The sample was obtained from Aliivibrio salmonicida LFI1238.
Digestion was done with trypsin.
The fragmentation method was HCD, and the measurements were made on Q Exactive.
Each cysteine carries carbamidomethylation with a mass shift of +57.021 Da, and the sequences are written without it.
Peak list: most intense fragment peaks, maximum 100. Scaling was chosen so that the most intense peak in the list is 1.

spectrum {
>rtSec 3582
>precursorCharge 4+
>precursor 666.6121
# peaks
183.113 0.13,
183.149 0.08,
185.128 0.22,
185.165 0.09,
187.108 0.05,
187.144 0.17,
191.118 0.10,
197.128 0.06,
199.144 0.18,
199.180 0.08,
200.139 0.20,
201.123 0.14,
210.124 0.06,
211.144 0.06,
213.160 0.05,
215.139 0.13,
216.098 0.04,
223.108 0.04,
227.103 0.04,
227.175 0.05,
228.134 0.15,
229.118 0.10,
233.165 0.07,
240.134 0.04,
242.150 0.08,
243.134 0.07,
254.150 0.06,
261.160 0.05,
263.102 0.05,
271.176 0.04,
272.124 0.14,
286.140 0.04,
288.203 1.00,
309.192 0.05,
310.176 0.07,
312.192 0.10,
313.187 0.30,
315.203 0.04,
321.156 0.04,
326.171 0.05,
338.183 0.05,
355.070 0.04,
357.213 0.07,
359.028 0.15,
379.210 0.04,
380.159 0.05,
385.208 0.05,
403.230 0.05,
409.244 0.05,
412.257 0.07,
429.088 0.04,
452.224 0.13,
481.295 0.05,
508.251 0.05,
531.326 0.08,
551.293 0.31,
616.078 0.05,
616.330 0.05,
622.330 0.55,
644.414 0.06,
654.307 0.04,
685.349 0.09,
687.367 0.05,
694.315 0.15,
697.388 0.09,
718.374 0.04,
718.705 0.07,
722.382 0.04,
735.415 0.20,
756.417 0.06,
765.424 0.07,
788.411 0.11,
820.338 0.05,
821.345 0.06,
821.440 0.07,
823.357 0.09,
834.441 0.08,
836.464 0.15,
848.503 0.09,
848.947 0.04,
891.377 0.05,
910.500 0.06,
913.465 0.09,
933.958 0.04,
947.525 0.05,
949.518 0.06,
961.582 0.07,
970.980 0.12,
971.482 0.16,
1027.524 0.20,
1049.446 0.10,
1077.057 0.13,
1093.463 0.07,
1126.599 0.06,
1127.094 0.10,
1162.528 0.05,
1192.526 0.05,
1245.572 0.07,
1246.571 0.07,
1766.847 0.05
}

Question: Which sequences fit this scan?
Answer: AIQVVVLDEADRMFDLGFIKDIR
Conf.: 99%
Close rivals: nothing close

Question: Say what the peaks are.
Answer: y2 288.203, b3 313.187, b2 185.128, y17^2+ 1027.524, y16^2+ isotope 971.482, y18^2+ 1077.057, y16^2+ 970.980, y19^2+ isotope 1127.094, y15^2+ 913.465, y7 848.503, y17^3+ 685.349, y4 531.326, y8 961.582, b4 412.257, int(IKD) 357.213, y18^3+ isotope 718.705, y5 644.414, y19^2+ 1126.599, y3 403.230, y8^2+ 481.295, int(DLG) 286.140, y18^3+ 718.374, y14^2+ 848.947, y2-17 271.176
Another precursor seems to contribute: AFYDHWATGLTLAVNYR/3 at m/z 666.67, with y2 338.183, y3 452.224, y4 551.293, y5 622.330, y6 735.415, b6 820.338, y7 836.464, b7 891.377, b9 1049.446, b10 1162.528